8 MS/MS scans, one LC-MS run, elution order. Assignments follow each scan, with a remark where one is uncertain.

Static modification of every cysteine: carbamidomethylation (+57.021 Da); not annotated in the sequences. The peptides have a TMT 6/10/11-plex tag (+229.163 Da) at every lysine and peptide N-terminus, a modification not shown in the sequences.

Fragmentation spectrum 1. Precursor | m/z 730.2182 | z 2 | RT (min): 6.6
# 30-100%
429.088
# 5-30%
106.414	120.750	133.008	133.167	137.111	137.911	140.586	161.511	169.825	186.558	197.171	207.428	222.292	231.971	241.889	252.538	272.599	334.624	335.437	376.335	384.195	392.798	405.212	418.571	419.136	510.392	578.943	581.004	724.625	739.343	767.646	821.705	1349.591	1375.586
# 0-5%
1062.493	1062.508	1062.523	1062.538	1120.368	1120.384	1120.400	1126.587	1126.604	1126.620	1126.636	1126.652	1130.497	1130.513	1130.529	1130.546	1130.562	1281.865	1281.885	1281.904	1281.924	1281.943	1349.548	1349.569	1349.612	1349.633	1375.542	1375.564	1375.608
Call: unassigned

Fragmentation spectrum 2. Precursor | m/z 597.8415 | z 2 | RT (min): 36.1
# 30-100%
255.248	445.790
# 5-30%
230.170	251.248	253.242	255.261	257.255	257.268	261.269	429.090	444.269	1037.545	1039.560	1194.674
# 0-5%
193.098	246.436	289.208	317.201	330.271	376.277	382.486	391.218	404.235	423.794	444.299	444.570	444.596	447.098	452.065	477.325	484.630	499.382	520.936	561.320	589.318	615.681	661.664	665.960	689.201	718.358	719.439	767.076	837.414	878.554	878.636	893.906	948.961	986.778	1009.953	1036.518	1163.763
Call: SSGQETK
Confidence: 0.70
Other possibilities: nothing close
Fragment annotation:
| m/z | ion |
|---|---|
| 376.277 | y1 |
| 477.325 | y2 |
| 317.201 | b1 |
| 404.235 | b2 |
| 589.318 | b4 |
| 718.358 | b5 |
| 289.208 | a1 |
| 561.320 | a4 |
| 1194.674 | precursor |
| 230.170 | intact tag |

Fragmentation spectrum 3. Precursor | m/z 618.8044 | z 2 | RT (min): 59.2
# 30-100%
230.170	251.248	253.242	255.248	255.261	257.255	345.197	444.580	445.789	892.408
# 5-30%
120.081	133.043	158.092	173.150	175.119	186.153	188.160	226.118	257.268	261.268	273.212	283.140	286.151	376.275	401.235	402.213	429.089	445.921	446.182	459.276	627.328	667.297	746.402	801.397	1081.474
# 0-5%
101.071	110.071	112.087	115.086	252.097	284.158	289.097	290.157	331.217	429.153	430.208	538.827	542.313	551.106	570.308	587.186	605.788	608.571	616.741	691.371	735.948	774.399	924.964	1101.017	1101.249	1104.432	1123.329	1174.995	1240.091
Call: DPQGFCQR
Confidence: 0.55
Other possibilities: nothing close
Fragment annotation:
| m/z | ion |
|---|---|
| 175.119 | y1 |
| 667.297 | y5 |
| 892.408 | y7 |
| 345.197 | b1 |
| 570.308 | b3 |
| 627.328 | b4 |
| 774.399 | b5 |
| 158.092 | y1-NH3 |
| 286.151 | y2-NH3 |
| 446.182 | y3-NH3 |
| 542.313 | a3 |
| 746.402 | a5 |
| 283.140 | PQG internal |
| 430.208 | PQGF internal |
| 101.071 | imm(Q) |
| 112.087 | imm(R-NH3) |
| 120.081 | imm(F) |
| 133.043 | imm(C(cam)) |
| 230.170 | intact tag |

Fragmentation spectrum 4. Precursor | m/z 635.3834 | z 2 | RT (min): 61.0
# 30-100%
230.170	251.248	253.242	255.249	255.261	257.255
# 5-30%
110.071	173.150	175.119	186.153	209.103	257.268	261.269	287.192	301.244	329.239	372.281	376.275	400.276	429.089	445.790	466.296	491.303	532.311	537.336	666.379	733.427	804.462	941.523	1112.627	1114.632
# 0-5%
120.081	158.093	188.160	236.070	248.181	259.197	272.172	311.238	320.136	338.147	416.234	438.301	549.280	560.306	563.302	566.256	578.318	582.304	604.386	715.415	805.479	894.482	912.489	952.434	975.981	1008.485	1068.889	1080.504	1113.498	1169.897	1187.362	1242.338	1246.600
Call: VHAEIDK
Confidence: 0.85
Other possibilities: nothing close
Modifications: only the fixed ones | Share of listed intensity explained: 24% | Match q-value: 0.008
Fragment annotation:
| m/z | ion |
|---|---|
| 376.275 | y1 |
| 491.303 | y2 |
| 604.386 | y3 |
| 733.427 | y4 |
| 804.462 | y5 |
| 941.523 | y6 |
| 329.239 | b1 |
| 466.296 | b2 |
| 537.336 | b3 |
| 666.379 | b4 |
| 894.482 | b6 |
| 715.415 | y4-H2O |
| 301.244 | a1 |
| 438.301 | a2 |
| 110.071 | imm(H) |
| 230.170 | intact tag |

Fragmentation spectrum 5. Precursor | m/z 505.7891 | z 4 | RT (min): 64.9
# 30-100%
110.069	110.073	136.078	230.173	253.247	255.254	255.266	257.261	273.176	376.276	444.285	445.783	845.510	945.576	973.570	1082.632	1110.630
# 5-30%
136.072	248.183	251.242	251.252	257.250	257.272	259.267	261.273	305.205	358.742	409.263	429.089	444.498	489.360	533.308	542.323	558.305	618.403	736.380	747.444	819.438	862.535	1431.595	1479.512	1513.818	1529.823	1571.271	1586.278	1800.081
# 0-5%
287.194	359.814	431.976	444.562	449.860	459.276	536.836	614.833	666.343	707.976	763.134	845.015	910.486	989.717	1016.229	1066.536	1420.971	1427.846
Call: KEEQHYEELK
Confidence: 0.99
Other possibilities: nothing close
Modifications: only the fixed ones | Share of listed intensity explained: 40% | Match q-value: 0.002 | Protein match: Nucleobindin 2 (A0A3Q2E7I9) | Residues: 202-211
Fragment annotation:
| m/z | ion |
|---|---|
| 376.276 | y1 |
| 489.360 | y2 |
| 618.403 | y3 |
| 747.444 | y4 |
| 358.742 | b2 2+ |
| 845.510 | b3 |
| 973.570 | b4 |
| 1110.630 | b5 |
| 945.576 | a4 |
| 1082.632 | a5 |
| 110.069 | imm(H) |
| 136.078 | imm(Y) |

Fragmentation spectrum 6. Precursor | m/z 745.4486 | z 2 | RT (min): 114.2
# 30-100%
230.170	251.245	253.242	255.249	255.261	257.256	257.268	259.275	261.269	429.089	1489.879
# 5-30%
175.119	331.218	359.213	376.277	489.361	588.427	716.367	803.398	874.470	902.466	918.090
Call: ELEDSVVLK
Confidence: 0.95
Other possibilities: nothing close
Modifications: only the fixed ones | Share of listed intensity explained: 33% | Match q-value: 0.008 | Protein match: Melanoma inhibitory activity protein 3-like (A0A3Q2CC54) | Residues: 260-268
Fragment annotation:
| m/z | ion |
|---|---|
| 376.277 | y1 |
| 489.361 | y2 |
| 588.427 | y3 |
| 359.213 | b1 |
| 716.367 | b4 |
| 803.398 | b5 |
| 902.466 | b6 |
| 331.218 | a1 |
| 874.470 | a6 |
| 1489.879 | precursor |
| 230.170 | intact tag |

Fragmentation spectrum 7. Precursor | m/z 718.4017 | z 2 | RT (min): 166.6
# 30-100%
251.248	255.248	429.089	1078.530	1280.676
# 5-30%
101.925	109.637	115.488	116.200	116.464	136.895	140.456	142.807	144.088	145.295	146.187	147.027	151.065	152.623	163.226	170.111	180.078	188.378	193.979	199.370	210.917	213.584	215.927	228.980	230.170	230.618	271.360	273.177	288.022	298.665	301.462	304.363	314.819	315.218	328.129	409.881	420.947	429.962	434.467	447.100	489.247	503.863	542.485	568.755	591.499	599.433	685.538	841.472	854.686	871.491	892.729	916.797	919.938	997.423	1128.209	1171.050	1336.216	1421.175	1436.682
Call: unidentified

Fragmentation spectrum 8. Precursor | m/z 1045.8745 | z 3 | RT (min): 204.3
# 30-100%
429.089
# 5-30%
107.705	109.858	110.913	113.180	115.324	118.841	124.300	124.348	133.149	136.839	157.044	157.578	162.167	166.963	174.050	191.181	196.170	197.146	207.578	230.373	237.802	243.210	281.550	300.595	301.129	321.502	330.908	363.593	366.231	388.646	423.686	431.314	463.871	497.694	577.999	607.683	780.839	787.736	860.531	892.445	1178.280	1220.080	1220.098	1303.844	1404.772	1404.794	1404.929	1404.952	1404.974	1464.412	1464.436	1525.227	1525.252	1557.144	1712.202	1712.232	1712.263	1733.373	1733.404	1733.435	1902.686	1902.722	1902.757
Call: no reliable match

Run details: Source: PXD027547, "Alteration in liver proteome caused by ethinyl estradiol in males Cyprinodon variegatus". The sample originates from Cyprinodon variegatus. Conditions of this sample: run type: fraction series; material: liver; sex: male; TMT mix: 5 ethinyl estradiol 100 ng/L pools and 5 solvent control (DMSO) pools; time: 7 days exposure. Enzyme: trypsin. MS instrument: LTQ Orbitrap Elite.